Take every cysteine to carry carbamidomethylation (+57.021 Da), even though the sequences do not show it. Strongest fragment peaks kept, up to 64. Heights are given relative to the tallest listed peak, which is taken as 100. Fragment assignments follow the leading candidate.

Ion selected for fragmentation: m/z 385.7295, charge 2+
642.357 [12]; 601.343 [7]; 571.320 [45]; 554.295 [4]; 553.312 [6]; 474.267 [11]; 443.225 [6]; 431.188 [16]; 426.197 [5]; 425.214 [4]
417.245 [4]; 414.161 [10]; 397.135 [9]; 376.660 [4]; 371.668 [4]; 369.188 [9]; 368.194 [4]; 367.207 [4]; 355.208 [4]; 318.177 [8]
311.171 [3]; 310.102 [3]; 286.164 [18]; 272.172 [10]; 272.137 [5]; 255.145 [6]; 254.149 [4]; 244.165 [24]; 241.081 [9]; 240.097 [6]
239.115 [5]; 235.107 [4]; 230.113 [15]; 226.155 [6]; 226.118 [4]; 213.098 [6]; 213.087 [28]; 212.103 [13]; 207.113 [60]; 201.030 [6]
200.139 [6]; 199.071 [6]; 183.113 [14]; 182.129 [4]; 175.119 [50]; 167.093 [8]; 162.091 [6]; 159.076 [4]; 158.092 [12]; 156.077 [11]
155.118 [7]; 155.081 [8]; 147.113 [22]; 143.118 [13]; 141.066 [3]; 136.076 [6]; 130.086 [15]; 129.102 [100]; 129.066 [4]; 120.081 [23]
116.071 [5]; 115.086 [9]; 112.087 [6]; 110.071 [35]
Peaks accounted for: {"y1": 147.113, "y3": 318.177, "y4": 417.245, "y5": 474.267, "y6": 571.320, "y6²⁺": 286.164, "y7": 642.357, "b2": 200.139, "y1-H2O": 129.102, "y1-NH3": 130.086, "y6-NH3": 554.295, "b2-H2O": 182.129, "b2-NH3": 183.113, "internal APG": 226.118, "internal PGV": 254.149, "internal PGVG": 311.171, "internal PGVGN": 425.214}
Putative peptide: KAPGVGNK (prob. 99%)
Molecular formula: C33H59N11O10
Monoisotopic mass: 769.4446 Da
Precursor error: -0.2 ppm
Share of listed intensity explained: 35%
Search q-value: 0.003
Precursor neutral mass: 769.444 Da
Residues whose order the peaks leave open: G6-N7

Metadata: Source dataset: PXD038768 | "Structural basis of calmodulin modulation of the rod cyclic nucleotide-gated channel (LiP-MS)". The sample material stems from Bos taurus. The peptides result from digestion with trypsin. Instrument = Orbitrap Exploris 480; fragmentation = HCD.